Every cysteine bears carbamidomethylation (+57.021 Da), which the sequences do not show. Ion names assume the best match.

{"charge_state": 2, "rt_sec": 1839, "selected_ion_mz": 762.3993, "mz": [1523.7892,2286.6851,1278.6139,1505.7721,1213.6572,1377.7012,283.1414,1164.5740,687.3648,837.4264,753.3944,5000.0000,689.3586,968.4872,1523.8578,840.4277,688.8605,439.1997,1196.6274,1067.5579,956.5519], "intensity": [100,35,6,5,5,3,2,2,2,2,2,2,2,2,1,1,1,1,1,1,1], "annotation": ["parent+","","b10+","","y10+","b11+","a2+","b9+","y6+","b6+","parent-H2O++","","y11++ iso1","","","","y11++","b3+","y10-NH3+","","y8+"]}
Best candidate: FYQELRPTENVK
Assignment confidence: high
Lower-ranked matches: none
Mods: none; Theoretical neutral mass: 1522.7780 Da; Mass error: +4.0 ppm; Cleavages seen: 8 of 11; Precursor neutral mass: 1522.784 Da; Stretches of unproven order: L5-R6, P7-E9

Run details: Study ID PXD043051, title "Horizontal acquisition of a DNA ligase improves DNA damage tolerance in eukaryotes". Taxonomy: Adineta vaga. The digestion used trypsin. Instrument = timsTOF Pro.